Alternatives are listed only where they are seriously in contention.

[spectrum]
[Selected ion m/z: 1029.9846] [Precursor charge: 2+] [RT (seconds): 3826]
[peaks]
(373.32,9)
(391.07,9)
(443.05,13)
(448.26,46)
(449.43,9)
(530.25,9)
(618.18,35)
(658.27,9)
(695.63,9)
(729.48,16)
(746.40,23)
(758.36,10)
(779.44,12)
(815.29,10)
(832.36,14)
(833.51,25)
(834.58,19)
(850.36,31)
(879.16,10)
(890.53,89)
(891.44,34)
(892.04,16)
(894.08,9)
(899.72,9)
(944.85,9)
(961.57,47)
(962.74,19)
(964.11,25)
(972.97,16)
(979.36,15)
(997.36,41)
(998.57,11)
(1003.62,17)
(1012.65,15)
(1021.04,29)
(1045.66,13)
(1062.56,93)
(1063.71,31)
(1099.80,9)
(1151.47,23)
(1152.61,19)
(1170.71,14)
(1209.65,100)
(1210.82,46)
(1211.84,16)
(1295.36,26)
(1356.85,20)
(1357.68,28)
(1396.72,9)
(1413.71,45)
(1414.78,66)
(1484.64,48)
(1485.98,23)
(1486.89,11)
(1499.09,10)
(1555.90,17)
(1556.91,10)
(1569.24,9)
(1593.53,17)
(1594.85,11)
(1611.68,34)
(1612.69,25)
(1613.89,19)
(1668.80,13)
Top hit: DQEMAAGFFTAGSQGLGPFK - very high, 99%
Calculated mass: 2057.9517 Da
Precursor error: +1.4 ppm
Intensity explained: 65%
Bonds covered: 10 of 19
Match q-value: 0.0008
Protein match: Zinc finger and SCAN domain-containing protein 25 (ZSCAN25, Q6NSZ9)
Species: Homo sapiens
Residues the ladder does not order: D1-M4, G7-F8, Q14-L16, G17-K20
Interpreted peaks:
y3-H2O or b3 373.32
y4 448.26
y4 isotope 449.43
y6 or a6 618.18
y7-NH3 729.48
y7 746.40
b8-H2O 832.36
y8 833.51
b8 850.36
y9 890.53
y9 isotope 891.44
y10 961.57
y10 isotope 962.74
b9-H2O 979.36
b9 997.36
precursor-H2O++ 1021.04
y11 1062.56
y11 isotope 1063.71
b11-H2O 1151.47
b11-H2O isotope 1152.61
y12 1209.65
y12 isotope 1210.82
y14-NH3 1396.72
y14 1413.71
y15 1484.64
y16 1555.90
y16 isotope 1556.91
b16 1611.68
b16 isotope 1612.69
b17 or y17-H2O 1668.80

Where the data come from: Sampled organism(s): Homo sapiens. The enzyme used for digestion was trypsin. Precursors were fragmented using CID; instrument: LTQ Orbitrap Velos. Fragments were measured at unit resolution, so match them within 0.5 m/z.